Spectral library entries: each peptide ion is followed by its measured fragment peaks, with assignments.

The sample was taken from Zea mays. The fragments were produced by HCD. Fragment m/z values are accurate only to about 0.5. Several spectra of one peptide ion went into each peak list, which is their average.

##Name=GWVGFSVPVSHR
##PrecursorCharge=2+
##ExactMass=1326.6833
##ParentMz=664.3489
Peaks
- 129.36 <10>
- 130.09 <12>
- 133.50 <20>
- 136.01 <13>
- 137.36 <4>
- 141.19 <9>
- 147.11 <7>
- 157.11 <4>
- 159.19 <19> W immonium
- 166.06 <14>
- 169.16 <7>
- 171.17 <4>
- 173.13 <5>
- 175.16 <20> y1
- 183.19 <4>
- 185.14 <4>
- 186.19 <4>
- 187.19 <20>
- 199.16 <5>
- 200.23 <6>
- 201.20 <4>
- 213.14 <5>
- 216.15 <31> a2
- 217.09 <6>
- 225.26 <4>
- 226.15 <4> b2-H2O
- 227.11 <5>
- 231.19 <4>
- 235.12 <5>
- 244.10 <76> b2
- 245.08 <10>
- 252.23 <4>
- 258.28 <7>
- 272.26 <11>
- 274.18 <5>
- 286.12 <5>
- 298.25 <15>
- 300.23 <23>
- 301.19 <4>
- 304.16 <4>
- 312.19 <5> y2
- 314.36 <4>
- 315.18 <9> a3
- 343.19 <7> b3
- 345.16 <4>
- 346.23 <8>
- 347.23 <18>
- 348.19 <5>
- 365.25 <6>
- 372.23 <6> a4
- 373.23 <9>
- 382.35 <4>
- 392.24 <6>
- 399.30 <9> y3
- 400.25 <11> b4
- 412.59 <5>
- 414.25 <4>
- 418.38 <6>
- 420.29 <4>
- 428.30 <14>
- 444.43 <4>
- 445.44 <5>
- 462.32 <5>
- 469.31 <4>
- 493.39 <8>
- 494.39 <5>
- 498.36 <4> y4
- 499.39 <5>
- 517.37 <4>
- 519.43 <6> a5
- 535.41 <5>
- 542.79 <7>
- 551.34 <8>
- 568.46 <6>
- 577.50 <4>
- 578.38 <9> y5-NH3
- 579.42 <5>
- 580.49 <5>
- 594.62 <5>
- 595.42 <98> y5
- 596.35 <20> y5 13C
- 601.38 <4>
- 655.56 <6>
- 674.67 <4>
- 693.59 <4>
- 694.50 <21> y6
- 695.50 <5> y6 13C
- 719.79 <4>
- 736.97 <4>
- 745.75 <5>
- 781.57 <60> y7
- 782.60 <11> y7 13C
- 928.58 <22> y8
- 929.63 <8>
- 968.52 <5> y9-NH3
- 985.63 <100> y9
- 986.61 <33> y9 13C
- 989.59 <6>
- 1084.61 <26> y10
- 1085.72 <12> y10 13C
Match probability: 0.99